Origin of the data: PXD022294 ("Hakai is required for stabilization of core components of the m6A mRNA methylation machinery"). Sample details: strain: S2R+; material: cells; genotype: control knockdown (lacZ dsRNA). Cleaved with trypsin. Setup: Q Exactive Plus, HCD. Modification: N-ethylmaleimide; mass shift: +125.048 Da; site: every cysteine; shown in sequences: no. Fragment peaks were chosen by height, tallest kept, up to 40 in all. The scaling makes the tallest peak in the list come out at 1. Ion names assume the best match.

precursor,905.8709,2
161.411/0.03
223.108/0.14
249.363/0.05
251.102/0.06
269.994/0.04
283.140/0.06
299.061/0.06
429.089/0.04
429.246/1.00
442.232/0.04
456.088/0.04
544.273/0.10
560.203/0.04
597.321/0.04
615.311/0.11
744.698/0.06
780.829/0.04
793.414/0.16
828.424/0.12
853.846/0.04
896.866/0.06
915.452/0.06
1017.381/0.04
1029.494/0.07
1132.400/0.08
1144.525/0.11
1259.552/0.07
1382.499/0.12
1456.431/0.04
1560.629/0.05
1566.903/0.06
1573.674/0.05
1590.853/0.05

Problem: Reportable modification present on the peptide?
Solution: No.

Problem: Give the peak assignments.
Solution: 429.246 = y4, 544.273 = y5, 615.311 = y6, 828.424 = y9, 915.452 = y10, 1029.494 = y12, 1144.525 = y13, 1259.552 = y14, 1560.629 = y17, 780.829 = y17++, 251.102 = b2, 1382.499 = b15, 853.846 = y18-NH3++, 223.108 = a2, 896.866 = p-H2O++, 283.140 = PGQ internal

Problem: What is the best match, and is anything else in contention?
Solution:
* SYGDEDDGGSGGVADPGQK	confident

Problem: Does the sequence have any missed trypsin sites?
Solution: No missed sites.

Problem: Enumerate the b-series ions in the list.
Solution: b2 and b15.

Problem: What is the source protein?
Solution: Secretory 16, isoform F (Sec16, M9PHF1), residues 1978 to 1996.